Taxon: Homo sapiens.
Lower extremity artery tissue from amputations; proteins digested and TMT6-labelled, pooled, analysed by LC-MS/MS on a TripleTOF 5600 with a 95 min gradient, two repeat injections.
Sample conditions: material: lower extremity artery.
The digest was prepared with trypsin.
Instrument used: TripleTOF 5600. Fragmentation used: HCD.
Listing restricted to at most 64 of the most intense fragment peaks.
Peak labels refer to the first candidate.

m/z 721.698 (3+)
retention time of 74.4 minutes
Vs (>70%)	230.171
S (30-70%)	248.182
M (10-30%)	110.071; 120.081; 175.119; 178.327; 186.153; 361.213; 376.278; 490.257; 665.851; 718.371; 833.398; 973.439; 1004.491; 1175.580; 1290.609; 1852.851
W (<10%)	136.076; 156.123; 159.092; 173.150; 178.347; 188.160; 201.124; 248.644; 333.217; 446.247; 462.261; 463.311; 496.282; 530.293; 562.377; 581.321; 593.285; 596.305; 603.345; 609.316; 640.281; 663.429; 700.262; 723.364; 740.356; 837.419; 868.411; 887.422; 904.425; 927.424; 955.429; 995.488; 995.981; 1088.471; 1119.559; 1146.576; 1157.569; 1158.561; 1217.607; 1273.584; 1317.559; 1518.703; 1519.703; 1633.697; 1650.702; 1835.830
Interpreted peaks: 230.171 whole tag, 333.217 a1, 361.213 b1, 376.278 y1, 462.261 a2, 463.311 y2, 490.257 b2, 562.377 y3, 603.345 b3, 663.429 y4, 665.851 y10^2, 718.371 b4, 723.364 y11^2, 833.398 b5, 837.419 y13^2, 1146.576 y8, 1217.607 y9
Shortlist:
#1 [+229.1629]-MEIDDLASNMETVSK[+229.1629] with a sodium ion in place of a proton (+21.982 Da) (unlocalised) [strong]
From protein: Myosin-1 (MYH1, P12882); Residues: 1230-1244; Protein's organism: Homo sapiens